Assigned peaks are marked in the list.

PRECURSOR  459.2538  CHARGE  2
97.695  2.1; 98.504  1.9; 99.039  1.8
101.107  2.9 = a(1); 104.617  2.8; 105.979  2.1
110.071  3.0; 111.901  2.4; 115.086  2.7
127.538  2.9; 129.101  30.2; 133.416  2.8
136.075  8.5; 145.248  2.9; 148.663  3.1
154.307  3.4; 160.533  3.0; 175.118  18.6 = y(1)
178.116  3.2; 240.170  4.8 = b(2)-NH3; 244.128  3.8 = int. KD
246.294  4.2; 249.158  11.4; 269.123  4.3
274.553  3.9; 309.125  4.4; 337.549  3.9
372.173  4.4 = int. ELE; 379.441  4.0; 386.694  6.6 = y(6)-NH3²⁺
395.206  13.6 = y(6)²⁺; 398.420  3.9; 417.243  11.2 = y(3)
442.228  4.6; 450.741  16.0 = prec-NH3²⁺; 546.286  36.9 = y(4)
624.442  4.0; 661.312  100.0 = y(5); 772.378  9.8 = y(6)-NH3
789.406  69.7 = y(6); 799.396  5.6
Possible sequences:
- KKDELER: 0.99
Theoretical neutral mass: 916.4978 Da
Share of listed intensity explained: 69%
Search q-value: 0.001
Taxon: Mus musculus
Order not shown by the fragments: L5-E6

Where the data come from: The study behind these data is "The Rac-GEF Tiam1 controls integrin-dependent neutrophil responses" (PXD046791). Sample origin: Mus musculus. Recorded for this sample: material: neutrophils; treatment: fMLP; bait GST-Rac1-G15A; extract: GST-Rac1-G15A pull-down, high-pH reversed-phase fractions. Cleavage enzyme: trypsin. These are HCD spectra acquired on Orbitrap Fusion Lumos.